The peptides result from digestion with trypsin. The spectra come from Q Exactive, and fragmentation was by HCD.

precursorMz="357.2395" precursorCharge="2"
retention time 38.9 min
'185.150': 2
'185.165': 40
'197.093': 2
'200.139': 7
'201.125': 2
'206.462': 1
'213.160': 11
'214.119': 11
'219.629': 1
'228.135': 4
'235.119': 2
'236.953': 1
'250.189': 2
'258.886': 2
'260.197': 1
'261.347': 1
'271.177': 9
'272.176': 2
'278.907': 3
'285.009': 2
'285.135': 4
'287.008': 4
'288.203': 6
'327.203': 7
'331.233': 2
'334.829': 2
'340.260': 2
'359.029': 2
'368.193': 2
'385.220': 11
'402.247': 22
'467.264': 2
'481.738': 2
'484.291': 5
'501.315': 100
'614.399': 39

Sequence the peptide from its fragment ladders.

The precursor has m/z 357.2395 and charge 2+, which gives a neutral mass of 712.464 Da.

Reading the y ions from the C-terminus, with water plus a proton (19.018) as the start:
y2 288.203: +269.185 = a gap consistent with L/I + R
y? 402.247: +114.044 = maybe N, or G + G
y? 501.315: +99.068 = V
y? 614.399: +113.084 = L/I
MH+ exceeds the last y ion by 99.07, corresponding to V

Combined: VLV[114.044 Da][269.185 Da]. These steps give only the mass of each gap. L = Leu or Ile.

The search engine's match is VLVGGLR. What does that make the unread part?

GG accounts for the 114.044 gap (calc. 114.043).
LR accounts for the 269.185 gap (calc. 269.185).
Whole peptide: calculated 712.460 Da, measured 712.464.

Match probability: 0.95
Peak identities: 185.165 is a2; 213.160 is b2; 214.119 is int(VGG); 228.135 is int(GGL); 271.177 is y2-NH3; 288.203 is y2; 327.203 is int(LVGG); 385.220 is y4-NH3; 402.247 is y4; 484.291 is y5-NH3; 501.315 is y5; 614.399 is y6